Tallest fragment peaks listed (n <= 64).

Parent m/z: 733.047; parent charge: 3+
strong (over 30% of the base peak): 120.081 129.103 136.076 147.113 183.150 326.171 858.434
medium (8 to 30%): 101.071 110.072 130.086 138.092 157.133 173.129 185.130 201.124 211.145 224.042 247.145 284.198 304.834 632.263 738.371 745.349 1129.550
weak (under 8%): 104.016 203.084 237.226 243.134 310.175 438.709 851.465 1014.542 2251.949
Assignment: TTYHEIIPIDYLNSLNYK (99%)
Modified residues: none
Chemical formula: C102H153N23O31
Monoisotopic mass: 2196.1103 Da
Share of listed intensity explained: 68%
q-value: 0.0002
Protein match: Uncharacterized N-acetyltransferase YuaI (yuaI, O32075)
Protein's organism: Bacillus subtilis
Precursor neutral mass: 2196.119 Da
Order not fixed by the main ion series: T1-E5, P8-I9, D10-Y11, N13-N16
Peak annotations: 136.08 imm(Y) | 858.43 b7 | 183.15 int IP-CO | 326.17 int PID | 147.11 y1 | 129.10 y1-H2O | 738.37 y6 | 201.12 int SL | 745.35 b6 | 1129.55 y9 | 110.07 imm(H) | 211.15 int IP | 632.26 b5 | 173.13 int SL-CO | 130.09 y1-NH3 | 310.18 y2 | 851.47 y7 | 243.13 int EI

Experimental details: Organism(s): Bacillus subtilis subsp. subtilis str. 168. Sample details: strain: 168. The digest was prepared with trypsin. Acquisition instrument: Q Exactive.